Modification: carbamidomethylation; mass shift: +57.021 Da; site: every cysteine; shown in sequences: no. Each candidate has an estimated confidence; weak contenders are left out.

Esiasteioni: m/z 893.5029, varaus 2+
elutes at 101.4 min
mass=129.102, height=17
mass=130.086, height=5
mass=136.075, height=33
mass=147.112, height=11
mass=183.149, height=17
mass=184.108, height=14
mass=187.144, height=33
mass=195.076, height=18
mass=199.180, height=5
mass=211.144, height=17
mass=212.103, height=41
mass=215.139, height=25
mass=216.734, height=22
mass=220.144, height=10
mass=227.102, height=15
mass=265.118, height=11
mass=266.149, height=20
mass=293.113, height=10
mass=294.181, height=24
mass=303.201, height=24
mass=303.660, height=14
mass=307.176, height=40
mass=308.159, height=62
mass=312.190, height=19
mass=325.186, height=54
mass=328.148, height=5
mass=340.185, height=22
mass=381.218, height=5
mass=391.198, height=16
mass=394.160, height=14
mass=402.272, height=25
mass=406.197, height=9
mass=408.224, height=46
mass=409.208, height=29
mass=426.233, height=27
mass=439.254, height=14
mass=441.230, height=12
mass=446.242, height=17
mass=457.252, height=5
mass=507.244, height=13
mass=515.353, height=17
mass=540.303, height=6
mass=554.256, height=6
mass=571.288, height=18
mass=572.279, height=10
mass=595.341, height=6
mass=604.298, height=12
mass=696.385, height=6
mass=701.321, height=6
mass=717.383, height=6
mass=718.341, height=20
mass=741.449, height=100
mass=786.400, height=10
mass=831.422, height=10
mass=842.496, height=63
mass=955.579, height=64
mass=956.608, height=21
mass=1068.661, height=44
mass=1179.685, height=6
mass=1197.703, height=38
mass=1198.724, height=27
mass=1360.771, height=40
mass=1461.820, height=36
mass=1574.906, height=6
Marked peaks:
y1: 147.112
y3: 303.201
y4: 402.272
y5: 515.353
y7: 741.449
y8: 842.496
y9: 955.579
y10: 1068.661
y11: 1197.703
y12: 1360.771
y13: 1461.820
y14: 1574.906
b2: 212.103
b3: 325.186
b4: 426.233
b6: 718.341
b7: 831.422
y1-H2O: 129.102
y1-NH3: 130.086
y11-H2O: 1179.685
b2-NH3: 195.076
b3-H2O: 307.176
b3-NH3: 308.159
b4-H2O: 408.224
b4-NH3: 409.208
b5-H2O: 571.288
a2: 184.108
int(PL-CO): 183.149
int(LT-CO): 187.144
int(PL): 211.144
int(LT): 215.139
int(PE): 227.102
int(TY): 265.118
int(YE): 293.113
int(PLT-H2O): 294.181
int(PLT): 312.190
int(TPE): 328.148
int(PEL): 340.185
int(TYE): 394.160
int(YEI): 406.197
int(PELV): 439.254
int(ITPE): 441.230
int(LTYE): 507.244
int(PELVGV): 595.341
int(PLTYE): 604.298
int(PLTYEI): 717.383
imm. Y: 136.075
Top candidate: NPLTYEIITPELVGVK
Chance of being right: 0.99
PTMs: none | Formula: C83H136N18O25 | Precursor mass error: -0.6 ppm | Measured neutral mass: 1784.991 Da | Residues whose order the peaks leave open: N1-P2, P10-E11, G14-V15

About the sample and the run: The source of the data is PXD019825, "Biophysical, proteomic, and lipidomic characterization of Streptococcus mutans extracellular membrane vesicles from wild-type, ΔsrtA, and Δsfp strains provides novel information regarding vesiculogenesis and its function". The sample comes from Streptococcus mutans serotype C. Sample conditions: material: cytoplasmic membrane; medium: Terleckyj defined medium; genotype: wild type. Digestion of the proteins employed trypsin. Note that the instrument was Q Exactive HF.